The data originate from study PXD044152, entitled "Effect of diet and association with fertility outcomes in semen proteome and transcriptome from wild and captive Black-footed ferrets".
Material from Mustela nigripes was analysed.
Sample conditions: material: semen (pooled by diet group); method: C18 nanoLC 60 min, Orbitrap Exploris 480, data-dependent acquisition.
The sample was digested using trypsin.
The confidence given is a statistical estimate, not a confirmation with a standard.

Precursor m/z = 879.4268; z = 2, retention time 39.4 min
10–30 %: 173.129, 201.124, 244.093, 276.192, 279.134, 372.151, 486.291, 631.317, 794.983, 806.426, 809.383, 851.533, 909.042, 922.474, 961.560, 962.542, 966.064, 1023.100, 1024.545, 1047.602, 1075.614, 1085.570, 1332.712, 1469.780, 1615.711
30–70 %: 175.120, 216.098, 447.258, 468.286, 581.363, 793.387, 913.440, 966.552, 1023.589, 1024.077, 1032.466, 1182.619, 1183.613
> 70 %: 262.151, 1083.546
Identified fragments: 175.120 y1, 913.440 y7, 1083.546 y9, 1182.619 y10, 1183.613 y10 13C
Proposed peptide: VSC[+57.0215]TQVGLGEYLFER (highly likely, 90%)
Formula: C77H120N20O25S | Explained intensity: 21% | Bonds covered: 4 of 14 | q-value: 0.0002 | Precursor neutral mass: 1756.839 Da